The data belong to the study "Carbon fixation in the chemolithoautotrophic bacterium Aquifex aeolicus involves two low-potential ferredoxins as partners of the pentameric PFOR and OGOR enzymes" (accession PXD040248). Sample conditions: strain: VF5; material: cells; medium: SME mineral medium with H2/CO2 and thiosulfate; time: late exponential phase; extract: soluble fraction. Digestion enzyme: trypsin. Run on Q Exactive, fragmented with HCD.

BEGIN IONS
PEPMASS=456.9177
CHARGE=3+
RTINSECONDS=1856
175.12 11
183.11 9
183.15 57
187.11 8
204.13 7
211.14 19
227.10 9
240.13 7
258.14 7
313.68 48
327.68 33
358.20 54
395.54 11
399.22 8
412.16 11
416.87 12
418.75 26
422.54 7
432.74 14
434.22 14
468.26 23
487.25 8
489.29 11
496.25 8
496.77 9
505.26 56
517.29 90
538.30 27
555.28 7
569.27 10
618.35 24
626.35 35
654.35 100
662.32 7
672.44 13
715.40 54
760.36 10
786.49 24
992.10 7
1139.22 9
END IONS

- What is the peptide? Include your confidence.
  RFVGGHPIAGTEK
Confidence in the match: 0.99

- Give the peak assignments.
  654.35 b_6, 517.29 b_5, 183.15 int. PI-CO, 505.26 y_5, 715.40 y_7, 358.20 y_7²⁺, 626.35 a_6, 327.68 b_6²⁺, 538.30 b_11-H2O²⁺, 618.35 y_6, 468.26 b_9²⁺, 211.14 int. PI, 432.74 b_8²⁺, 434.22 y_4, 489.29 a_5, 496.77 b_10²⁺, 487.25 y_5-H2O, 258.14 y_2-H2O